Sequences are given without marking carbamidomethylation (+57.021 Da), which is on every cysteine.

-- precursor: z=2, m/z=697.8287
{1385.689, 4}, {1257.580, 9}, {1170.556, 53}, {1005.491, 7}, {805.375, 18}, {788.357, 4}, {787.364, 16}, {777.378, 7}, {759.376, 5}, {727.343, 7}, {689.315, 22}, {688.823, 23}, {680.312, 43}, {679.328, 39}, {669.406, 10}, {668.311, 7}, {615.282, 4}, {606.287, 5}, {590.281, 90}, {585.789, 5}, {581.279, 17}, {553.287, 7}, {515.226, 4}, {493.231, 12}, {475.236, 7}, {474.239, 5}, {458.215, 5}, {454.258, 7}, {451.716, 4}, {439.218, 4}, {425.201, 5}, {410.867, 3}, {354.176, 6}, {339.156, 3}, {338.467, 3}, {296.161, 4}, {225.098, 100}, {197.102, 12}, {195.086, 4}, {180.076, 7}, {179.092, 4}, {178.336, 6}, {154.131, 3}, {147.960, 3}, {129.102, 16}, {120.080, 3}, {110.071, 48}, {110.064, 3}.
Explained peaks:
493.231	y4
590.281	y5
727.343	y6
1170.556	y10
585.789	y10^2
1257.580	y11
225.098	b2
668.311	b6
805.375	b7
451.716	b8^2
615.282	b11^2
787.364	b7-H2O
788.357	b7-NH3
606.287	b11-H2O^2
197.102	a2
777.378	a7
688.823	precursor-H2O^2
689.315	precursor-NH3^2
296.161	int(PPT)
425.201	int(PPTE)
581.279	int(PAFQH)
110.071	imm H
120.080	imm F
Putative peptide: HSPAFQHPPTEF
Conf.: very strong
Not ruled out: n/a
Mods: none
Theoretical neutral mass: 1393.6415 Da
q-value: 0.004
Protein: Clusterin (CLU, P10909)
Protein's organism: Homo sapiens
Neutral mass: 1393.643 Da
Order taken from the database: P3-Q6, P9-E11

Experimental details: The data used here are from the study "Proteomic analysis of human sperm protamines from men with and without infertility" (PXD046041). The sample was sourced from Homo sapiens. Experimental condition: material: sperm; extract: acid-extracted protamines, gel bands of protamine 1 and 2. Proteins were digested with chymotrypsin. Spectra were acquired on Orbitrap Fusion Lumos.